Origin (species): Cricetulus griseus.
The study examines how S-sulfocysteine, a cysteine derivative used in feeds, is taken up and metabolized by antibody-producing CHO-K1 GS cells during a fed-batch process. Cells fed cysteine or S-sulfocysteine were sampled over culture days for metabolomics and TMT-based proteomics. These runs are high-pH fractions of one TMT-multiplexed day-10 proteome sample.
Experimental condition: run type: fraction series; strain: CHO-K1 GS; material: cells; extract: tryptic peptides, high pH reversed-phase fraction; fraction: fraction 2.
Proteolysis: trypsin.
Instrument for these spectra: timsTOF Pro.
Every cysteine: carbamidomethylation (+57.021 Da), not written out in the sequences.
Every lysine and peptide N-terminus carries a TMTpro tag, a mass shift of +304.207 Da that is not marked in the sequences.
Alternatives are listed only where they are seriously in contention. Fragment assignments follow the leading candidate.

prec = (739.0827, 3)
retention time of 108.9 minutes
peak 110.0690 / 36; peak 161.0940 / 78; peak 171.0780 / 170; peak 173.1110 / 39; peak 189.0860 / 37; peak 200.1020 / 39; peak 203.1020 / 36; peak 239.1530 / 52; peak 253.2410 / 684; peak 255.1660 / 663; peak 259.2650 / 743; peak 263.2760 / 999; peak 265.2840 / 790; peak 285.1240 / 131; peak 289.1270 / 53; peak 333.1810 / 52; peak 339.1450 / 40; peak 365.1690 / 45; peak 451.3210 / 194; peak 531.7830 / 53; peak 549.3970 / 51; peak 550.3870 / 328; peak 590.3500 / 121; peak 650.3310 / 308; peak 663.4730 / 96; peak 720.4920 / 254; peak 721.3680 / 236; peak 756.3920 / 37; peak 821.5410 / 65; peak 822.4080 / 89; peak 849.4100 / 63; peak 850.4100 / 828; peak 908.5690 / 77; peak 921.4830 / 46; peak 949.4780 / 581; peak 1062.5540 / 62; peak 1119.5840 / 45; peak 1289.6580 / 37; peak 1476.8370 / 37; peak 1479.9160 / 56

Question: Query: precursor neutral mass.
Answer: (m/z − 1.00728) × 3 = 2214.226 Da.

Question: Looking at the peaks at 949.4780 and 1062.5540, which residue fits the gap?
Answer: Subtraction gives 113.0760, which matches the residue mass of leucine or isoleucine (L/I) (113.0841).

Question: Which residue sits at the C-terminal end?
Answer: Lysine, symbol K.

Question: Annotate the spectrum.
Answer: 451.32 y1; 550.39 y2; 663.47 y3; 720.49 y4; 821.54 y5; 908.57 y6; 650.33 b3; 721.37 b4; 850.41 b5; 949.48 b6; 1062.55 b7; 1119.58 b8; 1289.66 b10-H2O; 921.48 a6

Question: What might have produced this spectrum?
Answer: SEEAEVLGSTSTGIVK
Estimated confidence: 0.99

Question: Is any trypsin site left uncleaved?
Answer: It has none.